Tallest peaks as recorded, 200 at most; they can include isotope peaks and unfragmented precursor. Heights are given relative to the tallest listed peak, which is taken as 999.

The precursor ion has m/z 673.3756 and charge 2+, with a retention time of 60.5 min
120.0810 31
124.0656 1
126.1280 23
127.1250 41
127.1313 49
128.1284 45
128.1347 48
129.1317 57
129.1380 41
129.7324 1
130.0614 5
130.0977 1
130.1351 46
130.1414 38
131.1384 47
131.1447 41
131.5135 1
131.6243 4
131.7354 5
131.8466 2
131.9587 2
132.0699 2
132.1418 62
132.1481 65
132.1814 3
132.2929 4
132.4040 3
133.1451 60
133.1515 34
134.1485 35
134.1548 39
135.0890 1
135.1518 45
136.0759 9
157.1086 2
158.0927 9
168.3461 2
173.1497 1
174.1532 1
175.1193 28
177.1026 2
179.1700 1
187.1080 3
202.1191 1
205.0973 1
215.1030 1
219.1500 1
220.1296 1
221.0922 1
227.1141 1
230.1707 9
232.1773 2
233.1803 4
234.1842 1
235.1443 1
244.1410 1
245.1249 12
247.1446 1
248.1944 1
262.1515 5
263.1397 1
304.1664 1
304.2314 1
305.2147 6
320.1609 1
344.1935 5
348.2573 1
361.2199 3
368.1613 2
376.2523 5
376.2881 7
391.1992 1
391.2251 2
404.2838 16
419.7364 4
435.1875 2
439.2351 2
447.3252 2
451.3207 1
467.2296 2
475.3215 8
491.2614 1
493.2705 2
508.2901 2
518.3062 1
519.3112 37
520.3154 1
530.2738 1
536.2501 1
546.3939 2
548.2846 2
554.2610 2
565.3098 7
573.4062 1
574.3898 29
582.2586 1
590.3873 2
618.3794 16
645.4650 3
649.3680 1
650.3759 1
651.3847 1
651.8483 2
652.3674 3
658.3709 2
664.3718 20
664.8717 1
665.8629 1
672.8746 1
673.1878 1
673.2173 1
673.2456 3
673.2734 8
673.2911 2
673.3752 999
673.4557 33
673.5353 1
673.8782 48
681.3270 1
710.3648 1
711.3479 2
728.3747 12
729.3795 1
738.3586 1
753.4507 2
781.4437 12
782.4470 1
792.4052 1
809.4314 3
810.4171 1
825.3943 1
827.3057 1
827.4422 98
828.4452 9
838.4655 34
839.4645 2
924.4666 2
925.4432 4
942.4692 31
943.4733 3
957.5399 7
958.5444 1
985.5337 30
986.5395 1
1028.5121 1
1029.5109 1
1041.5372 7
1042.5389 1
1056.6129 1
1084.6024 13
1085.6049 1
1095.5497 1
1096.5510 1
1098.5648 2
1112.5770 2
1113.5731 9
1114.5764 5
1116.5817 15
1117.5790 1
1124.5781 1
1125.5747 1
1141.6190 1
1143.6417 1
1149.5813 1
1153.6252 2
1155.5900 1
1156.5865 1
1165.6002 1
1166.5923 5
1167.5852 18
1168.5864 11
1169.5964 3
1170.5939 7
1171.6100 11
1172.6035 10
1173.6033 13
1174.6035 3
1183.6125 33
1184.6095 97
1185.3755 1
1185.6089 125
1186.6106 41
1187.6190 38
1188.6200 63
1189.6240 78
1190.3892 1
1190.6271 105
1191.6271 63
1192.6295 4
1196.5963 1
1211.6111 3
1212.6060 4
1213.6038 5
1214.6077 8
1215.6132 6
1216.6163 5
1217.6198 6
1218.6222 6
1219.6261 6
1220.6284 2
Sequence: [TMTpro]-VDVYGFVSR
Confidence: very strong
Modifications: a TMTpro tag on the N-terminus; Chemical formula: C56[13C]7H97N13[15N]2O17; Explained intensity: 69%; Bond coverage: 8 of 8; From protein: Receptor-type tyrosine-protein phosphatase alpha (Ptpra, P18052); Residues: 495-503; Observed mass: 1344.737 Da; Order not fixed by the main ion series: none
Assigned peaks: y1 at 175.1193, y2 at 262.1515, y3 at 361.2199, y4 at 508.2901, y5 at 565.3098, y6 at 728.3747, y7 at 827.4422, y8 at 942.4692, b1 at 404.2838, b2 at 519.3112, b3 at 618.3794, b4 at 781.4437, b5 at 838.4655, b6 at 985.5337, b7 at 1084.6024, y1-H2O at 157.1086, y1-NH3 at 158.0927, y2-H2O at 244.1410, y2-NH3 at 245.1249, y3-NH3 at 344.1935, y4-NH3 at 491.2614, y5-NH3 at 548.2846, y6-H2O at 710.3648, y6-NH3 at 711.3479, y7-H2O at 809.4314, y7-NH3 at 810.4171, y8-H2O at 924.4666, y8-NH3 at 925.4432, b8-H2O at 1153.6252, a1 at 376.2881, a3 at 590.3873, a4 at 753.4507, a6 at 957.5399, a7 at 1056.6129, precursor-H2O++ at 664.3718, precursor++ at 673.3752, GFV internal at 304.1664, VYG internal at 320.1609, YGF internal at 368.1613, GFVS internal at 391.1992, DVYG internal at 435.1875, VYGF internal at 467.2296, imm. F at 120.0810, imm. Y at 136.0759, cleaved tag at 305.2147, reporter at 126.1280, reporter at 127.1250, reporter at 127.1313, reporter at 128.1284, reporter at 128.1347, reporter at 129.1317, reporter at 129.1380, reporter at 130.1351, reporter at 130.1414, reporter at 131.1384, reporter at 131.1447, reporter at 132.1418, reporter at 132.1481, reporter at 133.1451, reporter at 133.1515, reporter at 134.1485, reporter at 134.1548, reporter at 135.1518, b2 isotope at 520.3154, precursor-H2O++ isotope at 664.8717, precursor++ isotope at 673.8782, y6 isotope at 729.3795, b4 isotope at 782.4470, y7 isotope at 828.4452, b5 isotope at 839.4645, y8 isotope at 943.4733, a6 isotope at 958.5444, b6 isotope at 986.5395, b7 isotope at 1085.6049

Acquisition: In terms of species, the sample is from Mus musculus. Sample details: extract: streptavidin-enriched biotinylated proteins; fraction: fraction 7. Proteins were digested with trypsin. Fragmentation | HCD.